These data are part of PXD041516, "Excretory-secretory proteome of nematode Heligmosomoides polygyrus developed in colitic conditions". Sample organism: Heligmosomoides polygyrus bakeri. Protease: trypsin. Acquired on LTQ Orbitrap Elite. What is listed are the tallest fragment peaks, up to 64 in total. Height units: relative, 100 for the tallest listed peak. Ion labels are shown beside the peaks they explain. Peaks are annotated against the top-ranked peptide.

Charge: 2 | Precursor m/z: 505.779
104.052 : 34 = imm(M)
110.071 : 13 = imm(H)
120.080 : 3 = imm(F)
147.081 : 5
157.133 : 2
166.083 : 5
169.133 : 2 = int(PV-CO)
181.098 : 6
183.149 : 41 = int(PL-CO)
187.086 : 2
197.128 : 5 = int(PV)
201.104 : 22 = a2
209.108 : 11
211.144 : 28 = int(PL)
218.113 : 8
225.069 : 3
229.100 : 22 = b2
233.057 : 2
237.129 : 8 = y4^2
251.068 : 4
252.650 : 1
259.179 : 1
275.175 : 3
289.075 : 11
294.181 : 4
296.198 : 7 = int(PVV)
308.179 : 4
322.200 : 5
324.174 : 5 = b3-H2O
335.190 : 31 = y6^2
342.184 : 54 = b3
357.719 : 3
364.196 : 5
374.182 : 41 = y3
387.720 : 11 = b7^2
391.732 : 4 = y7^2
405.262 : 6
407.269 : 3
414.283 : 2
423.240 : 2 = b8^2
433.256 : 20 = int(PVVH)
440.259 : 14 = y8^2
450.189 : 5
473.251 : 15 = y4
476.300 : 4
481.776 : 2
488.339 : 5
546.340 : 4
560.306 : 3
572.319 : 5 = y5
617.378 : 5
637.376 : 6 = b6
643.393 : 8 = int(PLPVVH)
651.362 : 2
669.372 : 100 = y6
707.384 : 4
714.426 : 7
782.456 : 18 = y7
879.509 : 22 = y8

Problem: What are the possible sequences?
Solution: MPLPVVHAF (very high)

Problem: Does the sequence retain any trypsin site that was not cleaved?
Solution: No site was missed.